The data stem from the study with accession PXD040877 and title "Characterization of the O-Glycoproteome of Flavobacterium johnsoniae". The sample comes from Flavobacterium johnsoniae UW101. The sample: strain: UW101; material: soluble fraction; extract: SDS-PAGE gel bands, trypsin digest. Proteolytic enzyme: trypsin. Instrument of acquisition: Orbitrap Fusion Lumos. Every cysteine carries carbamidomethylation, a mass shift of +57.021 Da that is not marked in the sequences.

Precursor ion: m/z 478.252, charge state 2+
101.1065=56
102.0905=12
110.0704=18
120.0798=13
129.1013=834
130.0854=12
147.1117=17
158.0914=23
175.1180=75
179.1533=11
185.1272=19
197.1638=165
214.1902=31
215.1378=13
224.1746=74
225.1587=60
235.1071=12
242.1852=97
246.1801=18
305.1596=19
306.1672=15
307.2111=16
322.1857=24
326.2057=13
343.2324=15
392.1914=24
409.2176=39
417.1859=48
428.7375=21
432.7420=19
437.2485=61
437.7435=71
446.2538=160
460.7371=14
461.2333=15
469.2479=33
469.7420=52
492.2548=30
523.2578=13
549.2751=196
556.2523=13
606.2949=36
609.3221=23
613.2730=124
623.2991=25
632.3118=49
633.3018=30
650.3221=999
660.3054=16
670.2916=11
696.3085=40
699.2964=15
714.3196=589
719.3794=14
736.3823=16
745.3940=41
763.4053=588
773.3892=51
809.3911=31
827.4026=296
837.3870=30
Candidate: KLTGM[Oxidation]SFR (99%)
Chemical formula: C41H70N12O12S
Monoisotopic mass: 954.4957 Da
Intensity explained: 68%
Bond coverage: 7 of 7
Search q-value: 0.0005
Source protein: Glyceraldehyde-3-phosphate dehydrogenase (Fjoh_4590, A5FB24)
Position in protein: 226-233
Measured neutral mass: 954.489 Da
Ion assignments: y1 (175.1180), y2 (322.1857), y3 (409.2176), y4 (556.2523), y5 (613.2730), y6 (714.3196), y7 (827.4026), b2 (242.1852), b3 (343.2324), y1-NH3 (158.0914), y2-NH3 (305.1596), y3-NH3 (392.1914), y4-CH4SO (492.2548), y5-CH4SO (549.2751), y6-CH4SO (650.3221), y6-H2O (696.3085), y7-CH4SO (763.4053), y7-H2O (809.3911), b2-H2O (224.1746), b2-NH3 (225.1587), b3-NH3 (326.2057), a1 (101.1065), a2 (214.1902), parent-CH4SO 2+ (446.2538), parent-H2O 2+ (469.2479), parent-NH3 2+ (469.7420), immonium F (120.0798)